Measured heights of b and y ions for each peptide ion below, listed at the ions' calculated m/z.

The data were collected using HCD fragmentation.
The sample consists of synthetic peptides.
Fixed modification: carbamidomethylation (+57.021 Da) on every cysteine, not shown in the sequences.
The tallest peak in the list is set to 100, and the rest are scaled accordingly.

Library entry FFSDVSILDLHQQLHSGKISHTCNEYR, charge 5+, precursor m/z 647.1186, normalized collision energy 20
Mz=175.119 | i=3.4 | ion=y1
Mz=295.144 | i=100.0 | ion=b2
Mz=338.182 | i=8.4 | ion=y2
Mz=371.153 | i=8.0 | ion=y5^2
Mz=382.176 | i=8.4 | ion=b3
Mz=421.677 | i=4.6 | ion=y6^2
Mz=497.203 | i=7.7 | ion=b4
Mz=581.268 | i=3.6 | ion=y4
Mz=594.305 | i=3.5 | ion=b15^3
Mz=596.271 | i=6.5 | ion=b5
Mz=623.316 | i=4.5 | ion=b16^3
Mz=653.315 | i=4.8 | ion=y16^3
Mz=682.822 | i=2.7 | ion=y11^2
Mz=699.001 | i=9.5 | ion=y17^3
Mz=726.338 | i=7.8 | ion=y12^2
Mz=736.696 | i=12.4 | ion=y18^3
Mz=775.038 | i=22.1 | ion=y19^3
Mz=794.868 | i=5.5 | ion=y13^2
Mz=797.413 | i=5.4 | ion=b21^3
Mz=812.733 | i=66.2 | ion=y20^3
Mz=842.346 | i=4.0 | ion=y6
Mz=850.427 | i=15.6 | ion=y21^3
Mz=879.438 | i=51.1 | ion=y22^3
Mz=912.461 | i=6.9 | ion=y23^3
Mz=950.803 | i=5.7 | ion=y24^3

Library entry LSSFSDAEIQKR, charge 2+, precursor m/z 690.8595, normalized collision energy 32
Mz=175.119 | i=19.7 | ion=y1
Mz=201.123 | i=18.7 | ion=b2
Mz=288.155 | i=6.4 | ion=b3
Mz=303.214 | i=7.0 | ion=y2
Mz=372.722 | i=5.5 | ion=y6^2
Mz=430.235 | i=4.9 | ion=y7^2
Mz=431.272 | i=17.3 | ion=y3
Mz=435.224 | i=1.6 | ion=b4
Mz=473.751 | i=21.5 | ion=y8^2
Mz=522.256 | i=1.7 | ion=b5
Mz=544.357 | i=23.2 | ion=y4
Mz=547.285 | i=22.1 | ion=y9^2
Mz=590.801 | i=36.4 | ion=y10^2
Mz=634.318 | i=30.8 | ion=y11^2
Mz=637.283 | i=1.9 | ion=b6
Mz=673.399 | i=21.7 | ion=y5
Mz=708.320 | i=1.5 | ion=b7
Mz=744.436 | i=46.1 | ion=y6
Mz=859.463 | i=47.0 | ion=y7
Mz=946.495 | i=100.0 | ion=y8
Mz=1093.564 | i=29.4 | ion=y9
Mz=1180.596 | i=32.5 | ion=y10
Mz=1267.628 | i=15.1 | ion=y11

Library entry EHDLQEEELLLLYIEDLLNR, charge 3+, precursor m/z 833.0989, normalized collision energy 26
Mz=175.119 | i=22.5 | ion=y1
Mz=289.162 | i=11.2 | ion=y2
Mz=402.246 | i=19.9 | ion=y3
Mz=518.277 | i=30.1 | ion=y8^2
Mz=562.249 | i=38.3 | ion=b9^2
Mz=618.791 | i=65.4 | ion=b10^2
Mz=630.357 | i=62.6 | ion=y5
Mz=675.333 | i=54.7 | ion=b11^2
Mz=731.875 | i=31.8 | ion=b12^2
Mz=759.400 | i=53.2 | ion=y6
Mz=872.484 | i=59.7 | ion=y7
Mz=873.488 | i=22.8 | ion=y14^2
Mz=1035.547 | i=100.0 | ion=y8
Mz=1123.490 | i=24.9 | ion=b9
Mz=1148.631 | i=39.8 | ion=y9
Mz=1236.574 | i=32.0 | ion=b10
Mz=1261.715 | i=7.8 | ion=y10
Mz=1349.658 | i=20.3 | ion=b11

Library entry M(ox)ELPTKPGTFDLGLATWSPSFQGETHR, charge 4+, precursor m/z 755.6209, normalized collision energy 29
Mz=175.119 | i=15.7 | ion=y1
Mz=277.085 | i=74.7 | ion=b2
Mz=300.148 | i=3.0 | ion=y5^2
Mz=312.178 | i=4.3 | ion=y2
Mz=364.178 | i=2.7 | ion=y6^2
Mz=390.169 | i=100.0 | ion=b3
Mz=413.226 | i=6.4 | ion=y3
Mz=437.712 | i=5.1 | ion=y7^2
Mz=481.228 | i=5.5 | ion=y8^2
Mz=529.754 | i=79.0 | ion=y9^2
Mz=542.268 | i=7.8 | ion=y4
Mz=573.270 | i=40.4 | ion=y10^2
Mz=599.290 | i=24.8 | ion=y5
Mz=617.295 | i=11.7 | ion=b11^2
Mz=666.310 | i=18.3 | ion=y11^2
Mz=673.837 | i=5.5 | ion=b12^2
Mz=702.347 | i=23.1 | ion=b13^2
Mz=716.834 | i=28.9 | ion=y12^2
Mz=727.348 | i=27.3 | ion=y6
Mz=752.352 | i=35.8 | ion=y13^2
Mz=758.889 | i=7.7 | ion=b14^2
Mz=768.706 | i=4.7 | ion=y21^3
Mz=794.408 | i=12.5 | ion=b15^2
Mz=808.894 | i=7.5 | ion=y14^2
Mz=811.405 | i=9.8 | ion=y22^3
Mz=837.405 | i=28.0 | ion=y15^2
Mz=844.932 | i=7.1 | ion=b16^2
Mz=870.439 | i=11.7 | ion=b8
Mz=874.417 | i=16.0 | ion=y7
Mz=877.438 | i=42.6 | ion=y24^3
Mz=893.947 | i=6.1 | ion=y16^2
Mz=915.133 | i=11.6 | ion=y25^3
Mz=951.461 | i=5.8 | ion=y17^2
Mz=961.449 | i=12.8 | ion=y8
Mz=971.487 | i=8.5 | ion=b9
Mz=1058.501 | i=74.9 | ion=y9
Mz=1145.533 | i=32.3 | ion=y10
Mz=1152.556 | i=14.3 | ion=y21^2
Mz=1331.613 | i=5.8 | ion=y11

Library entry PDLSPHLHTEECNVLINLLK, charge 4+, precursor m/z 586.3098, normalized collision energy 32
Mz=147.113 | i=14.2 | ion=y1
Mz=187.144 | i=2.5 | ion=y3^2
Mz=213.087 | i=21.4 | ion=b2
Mz=260.197 | i=12.4 | ion=y2
Mz=326.171 | i=10.7 | ion=b3
Mz=373.281 | i=10.4 | ion=y3
Mz=376.521 | i=3.2 | ion=b10^3
Mz=413.203 | i=9.2 | ion=b4
Mz=419.535 | i=20.3 | ion=b11^3
Mz=449.233 | i=3.8 | ion=b8^2
Mz=472.879 | i=11.0 | ion=b12^3
Mz=487.324 | i=25.8 | ion=y4
Mz=499.756 | i=3.4 | ion=b9^2
Mz=510.893 | i=11.2 | ion=b13^3
Mz=543.916 | i=3.1 | ion=b14^3
Mz=564.278 | i=12.0 | ion=b10^2
Mz=600.408 | i=68.2 | ion=y5
Mz=628.799 | i=36.1 | ion=b11^2
Mz=647.315 | i=4.1 | ion=b6
Mz=708.814 | i=27.4 | ion=b12^2
Mz=713.492 | i=100.0 | ion=y6
Mz=749.060 | i=4.2 | ion=y19^3
Mz=765.836 | i=51.3 | ion=b13^2
Mz=812.560 | i=9.3 | ion=y7
Mz=815.370 | i=10.3 | ion=b14^2
Mz=897.458 | i=5.0 | ion=b8

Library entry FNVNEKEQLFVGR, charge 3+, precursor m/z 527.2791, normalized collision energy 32
Mz=166.108 | i=0.6 | ion=y3^2
Mz=175.119 | i=9.3 | ion=y1
Mz=232.140 | i=36.5 | ion=y2
Mz=239.642 | i=5.2 | ion=y4^2
Mz=262.119 | i=91.4 | ion=b2
Mz=296.184 | i=0.5 | ion=y5^2
Mz=331.209 | i=49.0 | ion=y3
Mz=361.187 | i=5.9 | ion=b3
Mz=431.209 | i=3.1 | ion=b7^2
Mz=475.230 | i=0.8 | ion=b4
Mz=478.277 | i=100.0 | ion=y4
Mz=488.782 | i=28.4 | ion=y8^2
Mz=495.238 | i=0.8 | ion=b8^2
Mz=553.304 | i=18.0 | ion=y9^2
Mz=591.361 | i=48.5 | ion=y5
Mz=604.273 | i=4.4 | ion=b5
Mz=610.325 | i=73.0 | ion=y10^2
Mz=659.859 | i=76.5 | ion=y11^2
Mz=716.881 | i=40.3 | ion=y12^2
Mz=719.420 | i=39.0 | ion=y6
Mz=848.462 | i=60.7 | ion=y7
Mz=861.410 | i=4.6 | ion=b7
Mz=976.557 | i=18.6 | ion=y8
Mz=989.469 | i=5.2 | ion=b8
Mz=1102.553 | i=0.9 | ion=b9
Mz=1105.600 | i=8.2 | ion=y9
Mz=1219.643 | i=5.4 | ion=y10

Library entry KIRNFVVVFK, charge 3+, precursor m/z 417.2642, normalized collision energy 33
Mz=147.113 | i=73.7 | ion=y1
Mz=197.128 | i=3.4 | ion=y3^2
Mz=242.186 | i=6.4 | ion=b2
Mz=294.181 | i=100.0 | ion=y2
Mz=330.203 | i=8.6 | ion=b5^2
Mz=379.737 | i=16.1 | ion=b6^2
Mz=393.250 | i=18.1 | ion=y3
Mz=429.271 | i=12.6 | ion=b7^2
Mz=492.318 | i=21.8 | ion=y4
Mz=504.803 | i=6.9 | ion=y8^2
Mz=512.330 | i=3.4 | ion=b4
Mz=561.345 | i=21.6 | ion=y9^2
Mz=591.386 | i=3.8 | ion=y5
Mz=659.399 | i=11.0 | ion=b5
Mz=758.467 | i=17.9 | ion=b6
Mz=857.536 | i=18.1 | ion=b7
Mz=956.604 | i=4.9 | ion=b8

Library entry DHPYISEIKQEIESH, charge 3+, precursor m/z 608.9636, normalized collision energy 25
Mz=156.077 | i=10.3 | ion=y1
Mz=243.109 | i=9.4 | ion=y2
Mz=253.093 | i=65.5 | ion=b2
Mz=350.146 | i=0.4 | ion=b3
Mz=371.672 | i=2.0 | ion=y6^2
Mz=372.151 | i=2.7 | ion=y3
Mz=435.719 | i=3.0 | ion=y7^2
Mz=485.235 | i=3.3 | ion=y4
Mz=492.261 | i=9.9 | ion=y8^2
Mz=513.209 | i=1.3 | ion=b4
Mz=600.299 | i=2.8 | ion=y10^2
Mz=606.306 | i=2.1 | ion=b10^2
Mz=614.278 | i=4.2 | ion=y5
Mz=626.293 | i=2.1 | ion=b5
Mz=656.841 | i=3.7 | ion=y11^2
Mz=670.828 | i=2.2 | ion=b11^2
Mz=713.325 | i=0.5 | ion=b6
Mz=727.370 | i=1.2 | ion=b12^2
Mz=738.372 | i=3.8 | ion=y12^2
Mz=742.337 | i=7.4 | ion=y6
Mz=786.899 | i=100.0 | ion=y13^2
Mz=791.891 | i=2.7 | ion=b13^2
Mz=835.407 | i=2.5 | ion=b14^2
Mz=842.368 | i=8.1 | ion=b7
Mz=870.432 | i=3.8 | ion=y7
Mz=955.452 | i=6.1 | ion=b8
Mz=983.516 | i=1.4 | ion=y8
Mz=1083.547 | i=1.2 | ion=b9
Mz=1112.558 | i=0.5 | ion=y9
Mz=1199.590 | i=1.9 | ion=y10
Mz=1312.674 | i=0.9 | ion=y11

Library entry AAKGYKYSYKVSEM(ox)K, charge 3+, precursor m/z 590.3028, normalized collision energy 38
Mz=143.081 | i=50.5 | ion=b2
Mz=147.113 | i=77.4 | ion=y1
Mz=271.176 | i=9.9 | ion=b3
Mz=294.148 | i=100.0 | ion=y2
Mz=310.182 | i=16.6 | ion=b6^2
Mz=328.198 | i=46.7 | ion=b4
Mz=369.197 | i=18.8 | ion=y6^2
Mz=391.713 | i=8.2 | ion=b7^2
Mz=423.191 | i=13.7 | ion=y3
Mz=435.229 | i=5.6 | ion=b8^2
Mz=491.261 | i=37.1 | ion=b5
Mz=494.244 | i=34.1 | ion=y8^2
Mz=510.223 | i=73.8 | ion=y4
Mz=580.809 | i=18.1 | ion=b10^2
Mz=609.291 | i=86.1 | ion=y5
Mz=619.356 | i=11.5 | ion=b6
Mz=630.343 | i=11.1 | ion=b11^2
Mz=639.824 | i=14.7 | ion=y10^2
Mz=738.380 | i=19.7 | ion=b13^2
Mz=749.866 | i=31.8 | ion=y12^2
Mz=782.420 | i=26.6 | ion=b7
Mz=813.913 | i=10.7 | ion=y13^2
Mz=869.452 | i=13.9 | ion=b8
Mz=900.450 | i=16.2 | ion=y7
Mz=987.482 | i=23.9 | ion=y8
Mz=1032.515 | i=15.5 | ion=b9
Mz=1150.545 | i=23.6 | ion=y9

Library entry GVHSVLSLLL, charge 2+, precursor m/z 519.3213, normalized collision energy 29
Mz=132.102 | i=50.4 | ion=y1
Mz=245.186 | i=66.7 | ion=y2
Mz=294.156 | i=3.8 | ion=b3
Mz=340.690 | i=5.5 | ion=b7^2
Mz=358.270 | i=1.4 | ion=y3
Mz=381.188 | i=6.1 | ion=b4
Mz=397.232 | i=24.7 | ion=b8^2
Mz=453.774 | i=5.7 | ion=b9^2
Mz=480.257 | i=18.1 | ion=b5
Mz=593.341 | i=39.8 | ion=b6
Mz=680.373 | i=62.6 | ion=b7
Mz=793.457 | i=100.0 | ion=b8
Mz=906.541 | i=36.6 | ion=b9

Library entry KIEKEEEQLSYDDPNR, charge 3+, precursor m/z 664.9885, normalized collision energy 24
Mz=175.119 | i=3.2 | ion=y1
Mz=193.611 | i=0.6 | ion=y3^2
Mz=242.186 | i=5.0 | ion=b2
Mz=371.229 | i=12.7 | ion=b3
Mz=379.208 | i=1.0 | ion=b6^2
Mz=386.215 | i=80.1 | ion=y3
Mz=390.170 | i=7.8 | ion=y6^2
Mz=433.686 | i=5.8 | ion=y7^2
Mz=443.729 | i=4.2 | ion=b7^2
Mz=490.228 | i=8.7 | ion=y8^2
Mz=499.324 | i=2.6 | ion=b4
Mz=501.242 | i=23.2 | ion=y4
Mz=507.759 | i=27.9 | ion=b8^2
Mz=554.257 | i=2.7 | ion=y9^2
Mz=564.301 | i=50.0 | ion=b9^2
Mz=607.817 | i=29.4 | ion=b10^2
Mz=616.269 | i=49.1 | ion=y5
Mz=628.366 | i=3.2 | ion=b5
Mz=689.348 | i=10.1 | ion=b11^2
Mz=746.862 | i=15.5 | ion=b12^2
Mz=779.332 | i=57.3 | ion=y6
Mz=804.375 | i=44.6 | ion=b13^2
Mz=811.868 | i=4.4 | ion=y13^2
Mz=866.364 | i=100.0 | ion=y7
Mz=876.390 | i=17.6 | ion=y14^2
Mz=886.452 | i=10.7 | ion=b7
Mz=932.932 | i=19.9 | ion=y15^2
Mz=979.448 | i=20.3 | ion=y8
Mz=1014.510 | i=10.7 | ion=b8
Mz=1107.506 | i=1.9 | ion=y9
Mz=1127.594 | i=5.5 | ion=b9
Mz=1214.626 | i=2.6 | ion=b10